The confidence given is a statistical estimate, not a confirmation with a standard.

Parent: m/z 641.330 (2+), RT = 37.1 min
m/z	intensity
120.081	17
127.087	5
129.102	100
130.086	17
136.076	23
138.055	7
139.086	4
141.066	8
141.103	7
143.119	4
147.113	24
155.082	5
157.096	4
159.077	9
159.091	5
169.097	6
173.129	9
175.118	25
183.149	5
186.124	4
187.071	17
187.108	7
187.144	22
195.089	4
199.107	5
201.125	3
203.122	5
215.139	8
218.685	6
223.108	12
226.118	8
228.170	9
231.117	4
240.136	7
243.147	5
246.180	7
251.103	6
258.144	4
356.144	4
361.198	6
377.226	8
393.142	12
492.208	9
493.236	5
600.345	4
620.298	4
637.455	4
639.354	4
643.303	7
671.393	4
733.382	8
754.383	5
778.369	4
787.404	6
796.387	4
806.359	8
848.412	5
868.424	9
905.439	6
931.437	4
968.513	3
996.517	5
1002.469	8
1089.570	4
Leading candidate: GEVKNDYVMVK
Match probability: 0.99
Calculated monoisotopic mass: 1280.6435 Da; Backbone bonds with an ion: 9 of 10; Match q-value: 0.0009
Peak annotations: 147.113 = y1, 246.180 = y2, 377.226 = y3, 639.354 = y5, 754.383 = y6, 868.424 = y7, 996.517 = y8, 187.071 = b2, 643.303 = b6, 806.359 = b7, 905.439 = b8, 129.102 = y1-H2O, 130.086 = y1-NH3, 228.170 = y2-H2O, 159.077 = a2, 258.144 = a3, 778.369 = a7, 393.142 = int. NDY, 492.208 = int. NDYV, 136.076 = immonium Y

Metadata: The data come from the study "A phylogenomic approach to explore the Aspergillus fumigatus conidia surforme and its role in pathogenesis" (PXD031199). Experimental condition: material: conidial surface peptides (trypsin shaving); medium: potato dextrose agar. Digested with trypsin. The measurements were made on Q Exactive HF.